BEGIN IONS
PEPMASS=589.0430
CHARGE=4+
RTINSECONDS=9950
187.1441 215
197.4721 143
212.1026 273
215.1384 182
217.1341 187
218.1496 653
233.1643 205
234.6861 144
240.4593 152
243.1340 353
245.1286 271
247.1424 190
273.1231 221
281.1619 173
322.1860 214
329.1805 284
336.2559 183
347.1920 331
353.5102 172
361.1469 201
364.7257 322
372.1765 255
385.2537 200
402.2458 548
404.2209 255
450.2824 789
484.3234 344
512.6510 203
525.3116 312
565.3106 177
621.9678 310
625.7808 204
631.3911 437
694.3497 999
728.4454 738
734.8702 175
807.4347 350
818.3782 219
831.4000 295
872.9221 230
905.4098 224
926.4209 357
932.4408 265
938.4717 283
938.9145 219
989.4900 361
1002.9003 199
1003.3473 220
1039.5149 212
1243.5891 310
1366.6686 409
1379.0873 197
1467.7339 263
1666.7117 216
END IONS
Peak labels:
- y(3), 450.2824
- y(4), 565.3106
- y(5), 694.3497
- y(6), 807.4347
- y(6)²⁺, 404.2209
- y(7), 938.4717
- y(11), 1366.6686
- y(14)²⁺, 831.4000
- y(16)²⁺, 932.4408
- y(16)³⁺, 621.9678
- y(3)-NH3²⁺, 217.1341
- y(15)-H2O²⁺, 872.9221
- b(3)-H2O, 212.1026
- int. LEE, 372.1765
Leading candidate: ATGFLTTGHTGLEEMIEDFRK
Assignment confidence: probable, 90%
Also possible: none in contention
Mods: none
Calculated mass: 2352.1420 Da
Mass error: +0.4 ppm
Explained intensity: 32%
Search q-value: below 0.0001
Source protein: Endonuclease MutS2 (mutS2, Q8KFJ2)
Location: 516-536
Protein's organism: Chlorobaculum tepidum
Measured neutral mass: 2352.143 Da
Order not shown by the fragments: A1-L5, G8-T10, G11-E14, F19-K21

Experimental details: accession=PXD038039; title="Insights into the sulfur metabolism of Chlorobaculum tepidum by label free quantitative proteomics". The origin of the sample is Chlorobaculum tepidum TLS. Experimental condition: material: whole cell lysate; time: 40 hours post incubation. The enzyme used for digestion was trypsin. MS2 fragmentation method: HCD.